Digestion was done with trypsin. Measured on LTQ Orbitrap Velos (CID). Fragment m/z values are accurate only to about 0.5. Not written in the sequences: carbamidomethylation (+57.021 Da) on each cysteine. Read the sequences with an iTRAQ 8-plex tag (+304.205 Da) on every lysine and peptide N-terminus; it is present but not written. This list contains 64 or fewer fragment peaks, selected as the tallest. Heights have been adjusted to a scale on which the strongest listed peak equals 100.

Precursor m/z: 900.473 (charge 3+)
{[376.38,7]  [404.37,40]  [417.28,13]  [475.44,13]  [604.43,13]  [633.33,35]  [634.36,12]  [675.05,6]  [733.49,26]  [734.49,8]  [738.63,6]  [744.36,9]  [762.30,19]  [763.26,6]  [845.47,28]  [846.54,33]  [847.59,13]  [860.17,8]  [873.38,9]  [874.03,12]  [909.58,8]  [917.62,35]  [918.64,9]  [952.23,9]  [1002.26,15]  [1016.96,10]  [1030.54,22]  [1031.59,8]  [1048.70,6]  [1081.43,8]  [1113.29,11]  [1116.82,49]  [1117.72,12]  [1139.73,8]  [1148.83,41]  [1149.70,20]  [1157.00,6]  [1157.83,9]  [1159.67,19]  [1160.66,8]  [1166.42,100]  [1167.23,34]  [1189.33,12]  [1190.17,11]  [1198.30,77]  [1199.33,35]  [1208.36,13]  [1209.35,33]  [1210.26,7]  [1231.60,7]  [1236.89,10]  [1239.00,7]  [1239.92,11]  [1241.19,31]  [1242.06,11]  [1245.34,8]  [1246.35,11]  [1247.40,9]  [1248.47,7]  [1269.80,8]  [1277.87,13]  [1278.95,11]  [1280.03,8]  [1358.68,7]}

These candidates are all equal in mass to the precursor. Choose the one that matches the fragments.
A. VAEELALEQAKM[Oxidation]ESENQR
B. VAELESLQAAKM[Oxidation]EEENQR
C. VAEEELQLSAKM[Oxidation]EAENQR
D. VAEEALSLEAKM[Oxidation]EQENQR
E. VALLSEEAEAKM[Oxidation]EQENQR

Pick A, VAEELALEQAKM[Oxidation]ESENQR.

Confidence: 99%
Peak identities:
376.38 → a1
404.37 → b1
417.28 → y3
475.44 → b2
604.43 → b3
633.33 → y5
634.36 → y5 iso1
733.49 → b4
734.49 → b4 iso1
744.36 → y6-H2O
762.30 → y6
763.26 → y6 iso1
846.54 → b5
847.59 → b5 iso1
909.58 → y7
917.62 → b6
918.64 → b6 iso1
1030.54 → b7
1031.59 → b7 iso1
1048.70 → y15++
1113.29 → y16++
1139.73 → y17-H2O++
1148.83 → y17++
1159.67 → b8
1160.66 → b8 iso1
1269.80 → b9-H2O
1358.68 → b10